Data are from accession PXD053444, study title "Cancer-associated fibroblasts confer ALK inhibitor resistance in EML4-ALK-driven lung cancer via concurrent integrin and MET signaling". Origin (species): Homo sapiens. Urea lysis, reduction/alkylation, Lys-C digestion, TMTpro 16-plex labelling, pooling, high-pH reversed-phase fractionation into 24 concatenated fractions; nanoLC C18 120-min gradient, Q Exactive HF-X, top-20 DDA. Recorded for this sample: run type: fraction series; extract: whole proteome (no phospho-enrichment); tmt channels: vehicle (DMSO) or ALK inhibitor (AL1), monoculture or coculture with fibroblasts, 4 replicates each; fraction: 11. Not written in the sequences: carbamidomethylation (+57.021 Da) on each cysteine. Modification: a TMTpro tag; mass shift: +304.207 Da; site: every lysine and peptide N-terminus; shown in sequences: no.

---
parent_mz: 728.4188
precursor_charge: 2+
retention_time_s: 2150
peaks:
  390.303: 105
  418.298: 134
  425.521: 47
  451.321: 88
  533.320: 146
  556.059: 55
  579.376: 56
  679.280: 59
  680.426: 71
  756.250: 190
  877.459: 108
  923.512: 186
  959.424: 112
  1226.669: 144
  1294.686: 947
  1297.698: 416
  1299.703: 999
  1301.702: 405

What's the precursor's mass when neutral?
Multiplying (m/z − 1.00728) by 2 gives a neutral mass of 1454.823 Da.

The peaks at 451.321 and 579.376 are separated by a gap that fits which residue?
A difference of 128.055 is observed; it matches glutamine (Q), residue mass 128.059.

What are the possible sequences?
IDNETQK (very high)

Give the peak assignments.
451.321 y1 +K | 579.376 y2 +Q | 680.426 y3 +T | 923.512 y5 +NE | 418.298 b1 +I | 877.459 b5 | 390.303 a1

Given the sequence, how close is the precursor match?
Calculated m/z: 728.4186; error: +0.3 ppm.

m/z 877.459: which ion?
Ion: b5. m/z: 877.459. Corresponds to the first 5 residues (IDNET), charge 1+.

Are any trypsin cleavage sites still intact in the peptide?
None were missed.